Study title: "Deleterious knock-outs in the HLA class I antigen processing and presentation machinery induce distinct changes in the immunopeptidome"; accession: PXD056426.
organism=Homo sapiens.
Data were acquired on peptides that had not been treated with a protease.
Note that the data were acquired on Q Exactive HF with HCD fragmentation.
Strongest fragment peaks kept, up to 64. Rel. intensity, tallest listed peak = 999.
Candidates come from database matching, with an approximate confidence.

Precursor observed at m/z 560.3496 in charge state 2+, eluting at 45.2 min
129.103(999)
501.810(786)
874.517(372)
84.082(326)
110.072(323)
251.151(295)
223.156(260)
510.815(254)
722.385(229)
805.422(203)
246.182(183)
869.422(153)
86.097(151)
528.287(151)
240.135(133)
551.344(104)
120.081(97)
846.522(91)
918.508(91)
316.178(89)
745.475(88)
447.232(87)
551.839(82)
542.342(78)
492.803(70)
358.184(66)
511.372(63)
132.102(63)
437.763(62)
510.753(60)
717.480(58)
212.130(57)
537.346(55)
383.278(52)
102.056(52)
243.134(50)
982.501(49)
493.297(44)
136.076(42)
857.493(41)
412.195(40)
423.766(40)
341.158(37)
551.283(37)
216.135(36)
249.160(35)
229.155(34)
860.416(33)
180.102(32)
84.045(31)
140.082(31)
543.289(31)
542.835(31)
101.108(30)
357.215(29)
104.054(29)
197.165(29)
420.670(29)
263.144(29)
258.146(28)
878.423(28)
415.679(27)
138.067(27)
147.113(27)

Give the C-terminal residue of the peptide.
V = valine.

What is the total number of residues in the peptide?
The peptide has 9 residues.

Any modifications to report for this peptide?
No.

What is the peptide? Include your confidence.
RLIKSFEKV, good, 90% / RLIKAYEKV, speculative, 5%

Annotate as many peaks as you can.
246.182 y(2)
383.278 b(3)
511.372 b(4)
745.475 b(6)
874.517 b(7)
437.763 b(7) 2+
501.810 b(8) 2+
229.155 y(2)-NH3
357.215 y(3)-H2O
857.493 b(7)-NH3
492.803 b(8)-H2O 2+
493.297 b(8)-NH3 2+
717.480 a(6)
846.522 a(7)
551.344 parent-H2O 2+
551.839 parent-NH3 2+
84.045 imm. E-H2O
84.082 imm. K-NH3
86.097 imm. L/I
101.108 imm. K
102.056 imm. E
120.081 imm. F

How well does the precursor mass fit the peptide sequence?
The calculated value is m/z 560.3479, and the resulting error is +3.1 ppm.

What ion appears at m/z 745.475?
The signal at m/z 745.475 corresponds to b(6), namely the first 6 residues (RLIKSF), charge 1+.

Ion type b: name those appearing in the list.
b3, b4, b6, b7 and b8.

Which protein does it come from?
MORC family CW-type zinc finger protein 4 (MORC4, Q8TE76), residues 339 to 347.